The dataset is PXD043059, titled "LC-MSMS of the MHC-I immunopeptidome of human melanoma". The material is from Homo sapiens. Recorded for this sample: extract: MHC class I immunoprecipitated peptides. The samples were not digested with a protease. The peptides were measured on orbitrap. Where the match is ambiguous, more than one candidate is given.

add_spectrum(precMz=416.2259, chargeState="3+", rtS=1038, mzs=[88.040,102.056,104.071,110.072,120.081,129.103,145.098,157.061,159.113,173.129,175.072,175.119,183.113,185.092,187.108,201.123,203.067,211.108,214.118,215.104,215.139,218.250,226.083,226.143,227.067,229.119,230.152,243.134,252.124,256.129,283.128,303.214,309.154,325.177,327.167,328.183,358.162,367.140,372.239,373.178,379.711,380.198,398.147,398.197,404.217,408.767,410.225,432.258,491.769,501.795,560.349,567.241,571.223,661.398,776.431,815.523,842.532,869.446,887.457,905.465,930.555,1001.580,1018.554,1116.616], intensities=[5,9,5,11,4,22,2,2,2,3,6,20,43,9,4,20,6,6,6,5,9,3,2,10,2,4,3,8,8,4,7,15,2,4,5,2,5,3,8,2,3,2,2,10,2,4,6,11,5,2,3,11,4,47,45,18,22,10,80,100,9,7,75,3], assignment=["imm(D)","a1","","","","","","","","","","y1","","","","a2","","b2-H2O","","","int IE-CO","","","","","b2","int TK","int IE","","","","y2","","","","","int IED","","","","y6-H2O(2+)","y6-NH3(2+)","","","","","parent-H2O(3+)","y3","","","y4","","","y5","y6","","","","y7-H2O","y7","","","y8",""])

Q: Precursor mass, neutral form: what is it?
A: Using (m/z − 1.00728) × 3, the mass is 1245.656 Da.

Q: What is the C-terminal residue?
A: R (arginine).

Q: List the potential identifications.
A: EVIEDTKEKR
Confidence in the match: near certain